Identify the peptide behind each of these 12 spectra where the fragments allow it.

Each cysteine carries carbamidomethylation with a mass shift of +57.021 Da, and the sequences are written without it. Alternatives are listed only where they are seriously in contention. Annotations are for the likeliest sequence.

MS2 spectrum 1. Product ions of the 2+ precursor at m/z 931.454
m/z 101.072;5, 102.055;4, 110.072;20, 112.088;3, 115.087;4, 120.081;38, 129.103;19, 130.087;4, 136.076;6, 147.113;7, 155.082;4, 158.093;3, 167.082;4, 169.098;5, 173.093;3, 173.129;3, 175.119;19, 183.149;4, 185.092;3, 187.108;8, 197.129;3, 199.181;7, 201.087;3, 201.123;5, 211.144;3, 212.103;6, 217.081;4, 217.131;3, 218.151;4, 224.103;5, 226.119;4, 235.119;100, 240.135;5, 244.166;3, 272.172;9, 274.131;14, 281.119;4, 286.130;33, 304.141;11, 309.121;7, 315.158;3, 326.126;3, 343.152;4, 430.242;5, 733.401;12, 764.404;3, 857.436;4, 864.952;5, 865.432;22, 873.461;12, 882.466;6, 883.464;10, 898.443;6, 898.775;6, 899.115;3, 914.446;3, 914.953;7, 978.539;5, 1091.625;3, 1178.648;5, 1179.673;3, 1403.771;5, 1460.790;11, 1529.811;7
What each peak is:
- y1 +R, 175.12
- y7, 764.40
- y9 +LT, 978.54
- y10 +L, 1091.63
- y11 +S, 1178.65
- y14 +PGA, 1403.77
- y15 +G, 1460.79
- b2 +HP, 235.12
- y1-NH3, 158.09
- y16-H3PO4, 1529.81
- b3-H3PO4, 304.14
- precursor-H3PO4++, 882.47
- internal-GP, 155.08
- internal-AT, 173.09
- internal-SL-CO, 173.13
- internal-SL, 201.12
- internal-GPG, 212.10
- internal-PGA, 226.12
- imm Q, 101.07
- imm H, 110.07
- imm R-NH3, 112.09
- imm F, 120.08
Peptide: HPS[Phospho]GPGASLLTQAFATAR, probability 0.90
PTMs: phosphorylation on S3; Molecular formula: C78H125N24O27P; Cleavages seen: 8 of 17; Organism: Neurospora crassa

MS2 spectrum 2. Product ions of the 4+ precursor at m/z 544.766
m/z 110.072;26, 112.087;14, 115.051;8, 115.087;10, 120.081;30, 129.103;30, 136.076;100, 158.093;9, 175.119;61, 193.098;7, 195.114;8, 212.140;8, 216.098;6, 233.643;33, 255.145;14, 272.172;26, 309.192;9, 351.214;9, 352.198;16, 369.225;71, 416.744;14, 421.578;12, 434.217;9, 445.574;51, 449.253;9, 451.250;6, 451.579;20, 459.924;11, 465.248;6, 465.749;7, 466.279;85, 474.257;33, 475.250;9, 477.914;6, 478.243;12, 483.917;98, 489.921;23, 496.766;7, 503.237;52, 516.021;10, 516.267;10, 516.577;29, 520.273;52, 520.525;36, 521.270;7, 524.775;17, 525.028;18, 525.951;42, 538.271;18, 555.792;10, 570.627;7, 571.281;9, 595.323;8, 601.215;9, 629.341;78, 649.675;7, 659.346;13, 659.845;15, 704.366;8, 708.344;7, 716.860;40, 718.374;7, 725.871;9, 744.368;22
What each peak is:
- y1 +R, 175.12
- y2 +P, 272.17
- y3 +P, 369.23
- y4 +P, 466.28
- y4++, 233.64
- y5 +Y, 629.34
- y6 +D, 744.37
- y13+++, 525.95
- b2 +GG, 115.05
- b4 +YR, 434.22
- b5 +S[Phospho], 601.22
- b13+++, 516.58
- y1-NH3, 158.09
- y2-NH3, 255.15
- y3-H2O, 351.21
- y3-NH3, 352.20
- y4-NH3, 449.25
- b5-H3PO4, 503.24
- b12-NH3++, 708.34
- precursor-H3PO4++++, 520.27
- internal-PP, 195.11
- imm R-NH3, 112.09
- imm Y, 136.08
- precursor-H3PO4++++ isotope, 520.53
Peptide: GGYRS[Phospho]PPRRPIDDYPPPR, probability 0.99
PTMs: phosphorylation on S5; Molecular formula: C93H143N30O29P; Cleavages seen: 9 of 17; Organism: Neurospora crassa

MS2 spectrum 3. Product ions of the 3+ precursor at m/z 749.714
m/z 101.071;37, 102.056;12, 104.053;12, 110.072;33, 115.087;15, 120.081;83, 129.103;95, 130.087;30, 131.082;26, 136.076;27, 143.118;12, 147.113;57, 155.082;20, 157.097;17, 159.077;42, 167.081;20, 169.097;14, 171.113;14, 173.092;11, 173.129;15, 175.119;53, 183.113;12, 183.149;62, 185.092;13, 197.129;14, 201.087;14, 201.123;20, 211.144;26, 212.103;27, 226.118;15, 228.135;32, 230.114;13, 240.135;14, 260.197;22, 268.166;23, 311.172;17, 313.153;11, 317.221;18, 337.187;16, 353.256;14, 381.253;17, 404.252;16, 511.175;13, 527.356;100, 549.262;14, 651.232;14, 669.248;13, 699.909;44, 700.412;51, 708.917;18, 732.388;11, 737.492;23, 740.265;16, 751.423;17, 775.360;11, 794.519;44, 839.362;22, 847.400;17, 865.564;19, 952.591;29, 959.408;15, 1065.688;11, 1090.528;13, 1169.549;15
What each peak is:
- y1 +K, 147.11
- y2 +L, 260.20
- y3 +G, 317.22
- y5 +PL, 527.36
- y7 +PL, 737.49
- y8 +G, 794.52
- y9 +A, 865.56
- y10 +S, 952.59
- b2 +AS, 159.08
- y1-H2O, 129.10
- y1-NH3, 130.09
- a2, 131.08
- internal-AGP, 226.12
- internal-GPL, 268.17
- internal-SAGP, 313.15
- internal-LPLG, 381.25
- imm Q, 101.07
- imm E, 102.06
Peptide: ASSDGEGT[Phospho]AVVQLSAGPLPLGLK, probability 0.40 / ASS[Phospho]DGEGTAVVQLSAGPLPLGLK, probability 0.40 / AS[Phospho]SDGEGTAVVQLSAGPLPLGLK, probability 0.05
Organism: Neurospora crassa

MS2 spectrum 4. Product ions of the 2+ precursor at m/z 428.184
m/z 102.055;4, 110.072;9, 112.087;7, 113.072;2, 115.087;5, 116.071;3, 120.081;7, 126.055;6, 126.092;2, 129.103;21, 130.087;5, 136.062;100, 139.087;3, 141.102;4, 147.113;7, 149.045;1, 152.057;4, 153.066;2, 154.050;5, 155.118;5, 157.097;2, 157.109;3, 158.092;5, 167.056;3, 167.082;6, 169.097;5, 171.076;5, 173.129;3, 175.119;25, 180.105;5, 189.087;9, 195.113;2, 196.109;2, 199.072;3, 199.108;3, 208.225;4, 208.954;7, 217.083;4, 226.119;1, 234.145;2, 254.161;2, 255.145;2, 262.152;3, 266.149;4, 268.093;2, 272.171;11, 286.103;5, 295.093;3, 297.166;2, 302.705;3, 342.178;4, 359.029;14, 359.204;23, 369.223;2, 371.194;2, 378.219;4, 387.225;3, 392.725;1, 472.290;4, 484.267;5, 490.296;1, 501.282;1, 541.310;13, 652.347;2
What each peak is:
- y1 +R, 175.12
- y2 +S, 262.15
- y3 +P, 359.20
- y4 +L, 472.29
- b2 +SE, 217.08
- y1-H2O, 157.11
- y1-NH3, 158.09
- y3-NH3, 342.18
- y5-H3PO4, 541.31
- b2-H2O, 199.07
- b3-H3PO4, 286.10
- a2, 189.09
- imm E, 102.06
- imm R-NH3, 112.09
Peptide: SES[Phospho]LPSR, probability 0.98
PTMs: phosphorylation on S3; Molecular formula: C31H55N10O16P; Cleavages seen: 5 of 6; Organism: Neurospora crassa

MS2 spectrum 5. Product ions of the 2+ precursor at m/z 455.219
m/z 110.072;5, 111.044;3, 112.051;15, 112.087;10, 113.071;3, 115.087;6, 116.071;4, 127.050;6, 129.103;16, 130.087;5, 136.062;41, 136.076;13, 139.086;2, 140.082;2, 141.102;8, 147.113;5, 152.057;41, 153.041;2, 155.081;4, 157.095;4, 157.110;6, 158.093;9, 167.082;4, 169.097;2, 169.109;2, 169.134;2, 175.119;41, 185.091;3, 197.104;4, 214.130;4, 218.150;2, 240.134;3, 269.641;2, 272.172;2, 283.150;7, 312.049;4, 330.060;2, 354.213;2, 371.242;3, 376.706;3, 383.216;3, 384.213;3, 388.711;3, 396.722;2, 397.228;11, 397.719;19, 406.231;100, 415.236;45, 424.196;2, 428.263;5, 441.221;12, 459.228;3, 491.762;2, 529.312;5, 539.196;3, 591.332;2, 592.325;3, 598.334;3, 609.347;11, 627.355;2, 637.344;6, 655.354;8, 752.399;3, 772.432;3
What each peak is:
- y1 +R, 175.12
- y3 +PV, 371.24
- y4 +G, 428.26
- y5 +T, 529.31
- b2 +RG, 214.13
- b5 +S[Phospho]TG, 539.20
- y1-H2O, 157.11
- y1-NH3, 158.09
- y3-NH3, 354.21
- y6-H3PO4, 598.33
- y7-H3PO4, 655.35
- b2-NH3, 197.10
- b3-H3PO4, 283.15
- b5-H3PO4, 441.22
- b6-H3PO4++, 269.64
- b7-H3PO4, 637.34
- precursor-H3PO4++, 406.23
- imm R-NH3, 112.09
Peptide: RGS[Phospho]TGPVR, probability 0.99
PTMs: phosphorylation on S3; Molecular formula: C33H61N14O14P; Cleavages seen: 5 of 7; Organism: Neurospora crassa

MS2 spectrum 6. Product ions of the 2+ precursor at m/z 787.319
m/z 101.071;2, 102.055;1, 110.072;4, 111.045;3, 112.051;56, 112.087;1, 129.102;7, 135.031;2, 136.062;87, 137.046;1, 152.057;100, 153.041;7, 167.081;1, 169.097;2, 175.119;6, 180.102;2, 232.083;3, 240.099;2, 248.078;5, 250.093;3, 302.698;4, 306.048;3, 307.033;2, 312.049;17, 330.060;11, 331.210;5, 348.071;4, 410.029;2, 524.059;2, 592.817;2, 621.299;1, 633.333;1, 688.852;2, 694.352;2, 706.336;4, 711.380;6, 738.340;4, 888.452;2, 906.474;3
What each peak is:
- y1 +R, 175.12
- y7, 633.33
- y10-H3PO4, 888.45
- y13-H3PO4++, 621.30
- precursor-H3PO4++, 738.34
- imm E, 102.06
- imm H, 110.07
- imm R-NH3, 112.09
Peptide: SM[Oxidation]SEHS[Phospho]SVSGGGLSR, probability 0.25 / SM[Oxidation]S[Phospho]EHSSVSGGGLSR, probability 0.25 / S[Phospho]M[Oxidation]SEHSSVSGGGLSR, probability 0.20 / SM[Oxidation]SEHSS[Phospho]VSGGGLSR, probability 0.15
Organism: Neurospora crassa

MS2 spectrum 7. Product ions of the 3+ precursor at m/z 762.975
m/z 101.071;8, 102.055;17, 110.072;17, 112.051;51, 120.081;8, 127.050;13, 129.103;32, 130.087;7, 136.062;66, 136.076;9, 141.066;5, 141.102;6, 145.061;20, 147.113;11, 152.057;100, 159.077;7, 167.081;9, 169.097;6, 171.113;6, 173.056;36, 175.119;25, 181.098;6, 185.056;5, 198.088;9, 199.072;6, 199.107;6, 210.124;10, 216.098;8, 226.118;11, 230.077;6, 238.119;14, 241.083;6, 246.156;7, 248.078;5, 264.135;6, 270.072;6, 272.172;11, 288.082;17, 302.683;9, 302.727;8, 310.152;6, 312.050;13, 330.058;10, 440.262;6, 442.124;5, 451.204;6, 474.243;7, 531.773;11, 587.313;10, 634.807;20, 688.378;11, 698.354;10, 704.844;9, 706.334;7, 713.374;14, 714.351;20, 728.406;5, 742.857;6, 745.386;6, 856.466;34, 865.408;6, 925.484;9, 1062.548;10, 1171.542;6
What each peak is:
- y1 +R, 175.12
- y2 +A, 246.16
- y4 +NN, 474.24
- y6 +TL, 688.38
- y8 +PA, 856.47
- b2 +DG, 173.06
- b3 +D, 288.08
- y9-H3PO4, 925.48
- y10-H3PO4, 1062.55
- y10-H3PO4++, 531.77
- y13-H3PO4++, 742.86
- y16-H3PO4++, 865.41
- b3-H2O, 270.07
- b5-H2O, 442.12
- a2, 145.06
- internal-GDG, 230.08
- imm Q, 101.07
- imm H, 110.07
- imm Y, 136.08
Peptide: DGDGDSSAYMQHS[Phospho]PATLNNAR, probability 0.99
PTMs: phosphorylation on S13; Molecular formula: C88H136N29O39PS; Cleavages seen: 7 of 20; Organism: Neurospora crassa

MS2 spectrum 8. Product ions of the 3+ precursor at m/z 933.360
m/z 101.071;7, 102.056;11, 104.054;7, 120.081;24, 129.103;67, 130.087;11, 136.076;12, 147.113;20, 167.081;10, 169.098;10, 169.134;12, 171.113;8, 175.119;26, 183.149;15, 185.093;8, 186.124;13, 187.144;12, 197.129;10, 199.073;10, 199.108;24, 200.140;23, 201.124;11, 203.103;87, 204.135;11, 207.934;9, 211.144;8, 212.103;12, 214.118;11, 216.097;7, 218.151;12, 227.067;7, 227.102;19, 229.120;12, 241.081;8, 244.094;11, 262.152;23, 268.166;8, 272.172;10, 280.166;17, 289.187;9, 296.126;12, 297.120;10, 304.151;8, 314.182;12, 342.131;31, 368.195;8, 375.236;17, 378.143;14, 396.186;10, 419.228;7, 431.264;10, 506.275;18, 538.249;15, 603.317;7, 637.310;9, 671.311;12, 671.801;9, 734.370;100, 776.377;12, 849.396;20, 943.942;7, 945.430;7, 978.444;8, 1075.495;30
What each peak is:
- y1 +K, 147.11
- y2 +G, 204.14
- y4 +SQ, 419.23
- y8, 945.43
- y16++, 943.94
- y1-H2O, 129.10
- y1-NH3, 130.09
- y2-H2O, 186.12
- y3-H2O, 314.18
- y9-NH3++, 538.25
- imm Q, 101.07
- imm E, 102.06
- imm M, 104.05
- imm F, 120.08
- imm Y, 136.08
Peptide: TS[Phospho]NSM[Oxidation]NT[Phospho]PNSERNPFFSEYSQGK, probability 0.20 / TSNS[Phospho]M[Oxidation]NT[Phospho]PNSERNPFFSEYSQGK, probability 0.15 / T[Phospho]SNSM[Oxidation]NT[Phospho]PNSERNPFFSEYSQGK, probability 0.10 / TS[Phospho]NS[Phospho]M[Oxidation]NTPNSERNPFFSEYSQGK, probability 0.05

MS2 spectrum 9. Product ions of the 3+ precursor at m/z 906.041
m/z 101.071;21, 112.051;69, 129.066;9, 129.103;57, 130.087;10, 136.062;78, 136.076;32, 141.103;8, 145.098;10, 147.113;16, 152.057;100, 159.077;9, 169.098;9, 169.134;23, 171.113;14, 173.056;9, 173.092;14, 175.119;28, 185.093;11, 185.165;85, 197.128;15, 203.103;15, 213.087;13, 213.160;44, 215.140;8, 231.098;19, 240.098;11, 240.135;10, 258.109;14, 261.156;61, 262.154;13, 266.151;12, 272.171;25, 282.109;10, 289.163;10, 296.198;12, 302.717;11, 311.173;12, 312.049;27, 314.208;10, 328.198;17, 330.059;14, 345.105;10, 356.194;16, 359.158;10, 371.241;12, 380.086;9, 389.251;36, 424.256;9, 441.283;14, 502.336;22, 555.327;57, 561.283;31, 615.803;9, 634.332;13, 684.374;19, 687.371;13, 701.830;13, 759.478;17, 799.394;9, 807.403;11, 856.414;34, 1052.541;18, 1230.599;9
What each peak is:
- y1 +K, 147.11
- y3 +GG, 261.16
- y4 +K, 389.25
- y5 +I, 502.34
- y8 +GSI, 759.48
- b2 +VL, 213.16
- b3 +T, 314.21
- y1-H2O, 129.10
- y1-NH3, 130.09
- y4-H2O, 371.24
- y13-H3PO4, 1230.60
- y13-H3PO4++, 615.80
- y15-H3PO4++, 701.83
- b3-H2O, 296.20
- a2, 185.17
- internal-GDGD, 345.11
- internal-TEQ, 359.16
- imm Q, 101.07
Peptide: VLTEQEGDGDGDGDGDS[Phospho]DDGSIIKGGK, probability 0.85
PTMs: phosphorylation on S17; Molecular formula: C104H167N30O53P; Cleavages seen: 7 of 26; Organism: Neurospora crassa

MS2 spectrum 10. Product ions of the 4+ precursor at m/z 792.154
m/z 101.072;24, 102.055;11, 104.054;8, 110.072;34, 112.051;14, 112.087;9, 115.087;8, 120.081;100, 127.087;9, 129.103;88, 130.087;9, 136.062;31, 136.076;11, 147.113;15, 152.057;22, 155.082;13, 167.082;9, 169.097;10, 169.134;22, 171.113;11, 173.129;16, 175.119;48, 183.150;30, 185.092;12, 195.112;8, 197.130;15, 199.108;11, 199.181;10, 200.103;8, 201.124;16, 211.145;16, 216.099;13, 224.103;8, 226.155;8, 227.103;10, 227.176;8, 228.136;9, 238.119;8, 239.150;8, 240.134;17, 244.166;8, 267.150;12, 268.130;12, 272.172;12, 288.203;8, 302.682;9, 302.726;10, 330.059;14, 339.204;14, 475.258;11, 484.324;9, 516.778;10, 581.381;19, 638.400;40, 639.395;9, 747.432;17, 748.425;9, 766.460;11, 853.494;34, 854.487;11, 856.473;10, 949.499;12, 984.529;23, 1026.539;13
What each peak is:
- y1 +R, 175.12
- y2 +I, 288.20
- y4 +PV, 484.32
- y5 +P, 581.38
- y6 +G, 638.40
- y7 +Q, 766.46
- y8 +S, 853.49
- y9 +M, 984.53
- b2-NH3, 199.11
- imm Q, 101.07
- imm E, 102.06
- imm M, 104.05
- imm R-NH3, 112.09
- imm F, 120.08
Peptide: KSSS[Phospho]IVQKPVEEFDKTAQVMSQGPPVIR, probability 0.35 / KSS[Phospho]SIVQKPVEEFDKTAQVMSQGPPVIR, probability 0.25 / KSSSIVQKPVEEFDKT[Phospho]AQVMSQGPPVIR, probability 0.15 / KS[Phospho]SSIVQKPVEEFDKTAQVMSQGPPVIR, probability 0.10
Organism: Neurospora crassa

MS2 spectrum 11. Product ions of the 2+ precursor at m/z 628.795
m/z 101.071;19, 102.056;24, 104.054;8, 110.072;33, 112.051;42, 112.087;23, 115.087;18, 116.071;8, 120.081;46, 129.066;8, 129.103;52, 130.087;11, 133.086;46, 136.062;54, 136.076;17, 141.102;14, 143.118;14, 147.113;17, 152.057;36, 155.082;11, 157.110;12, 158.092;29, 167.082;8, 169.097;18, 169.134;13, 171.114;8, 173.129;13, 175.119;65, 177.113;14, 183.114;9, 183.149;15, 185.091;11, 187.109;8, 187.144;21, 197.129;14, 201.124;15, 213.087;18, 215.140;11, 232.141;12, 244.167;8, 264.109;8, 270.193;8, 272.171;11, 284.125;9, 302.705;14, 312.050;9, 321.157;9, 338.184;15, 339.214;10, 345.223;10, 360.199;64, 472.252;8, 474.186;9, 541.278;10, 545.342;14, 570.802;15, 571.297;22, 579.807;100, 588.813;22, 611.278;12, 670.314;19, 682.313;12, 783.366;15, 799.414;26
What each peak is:
- y1 +R, 175.12
- y2 +G, 232.14
- y3 +Q, 360.20
- b2 +RL, 270.19
- y1-H2O, 157.11
- y1-NH3, 158.09
- b3-H3PO4, 339.21
- b7-H3PO4, 799.41
- precursor-H3PO4++, 579.81
- imm Q, 101.07
- imm M, 104.05
- imm R-NH3, 112.09
Peptide: RLS[Phospho]TIMDQGR, probability 0.90 / RLST[Phospho]IMDQGR, probability 0.10
PTMs: phosphorylation on S3; Molecular formula: C47H86N17O19PS; Cleavages seen: 4 of 9; Organism: Neurospora crassa

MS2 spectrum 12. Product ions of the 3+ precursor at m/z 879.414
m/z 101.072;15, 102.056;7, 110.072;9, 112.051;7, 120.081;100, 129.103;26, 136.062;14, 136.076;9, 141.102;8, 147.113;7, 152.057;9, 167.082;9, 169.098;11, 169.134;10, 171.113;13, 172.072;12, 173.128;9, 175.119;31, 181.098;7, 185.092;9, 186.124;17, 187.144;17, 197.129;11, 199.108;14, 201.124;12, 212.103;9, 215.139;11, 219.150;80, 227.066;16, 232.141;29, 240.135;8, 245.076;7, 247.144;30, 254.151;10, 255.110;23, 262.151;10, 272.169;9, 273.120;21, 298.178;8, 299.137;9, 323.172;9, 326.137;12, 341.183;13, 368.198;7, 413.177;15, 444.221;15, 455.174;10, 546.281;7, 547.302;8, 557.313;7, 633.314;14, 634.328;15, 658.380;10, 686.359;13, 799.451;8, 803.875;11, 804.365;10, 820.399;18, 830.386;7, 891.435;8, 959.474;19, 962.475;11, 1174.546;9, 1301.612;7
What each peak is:
- y1 +R, 175.12
- y2 +S, 262.15
- y4 +HF, 546.28
- y5 +S, 633.31
- y8 +PTQ, 959.47
- b2 +GN, 172.07
- b3 +T, 273.12
- b3-H2O, 255.11
- b4-H2O, 368.20
- internal-PSN, 299.14
- internal-PSNN, 413.18
- imm Q, 101.07
- imm H, 110.07
- imm F, 120.08
Peptide: GNTLASIASVPSNNPSS[Phospho]PTQSHFSR, probability 0.60 / GNTLASIASVPSNNPS[Phospho]SPTQSHFSR, probability 0.15 / GNTLASIASVPS[Phospho]NNPSSPTQSHFSR, probability 0.05

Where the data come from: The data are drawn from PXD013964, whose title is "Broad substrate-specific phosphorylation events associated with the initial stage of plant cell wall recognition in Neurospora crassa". Sample source (organism): Neurospora crassa. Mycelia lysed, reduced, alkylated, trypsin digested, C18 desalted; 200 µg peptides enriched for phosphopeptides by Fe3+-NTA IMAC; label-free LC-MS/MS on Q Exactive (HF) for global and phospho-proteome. Protein cleavage by trypsin.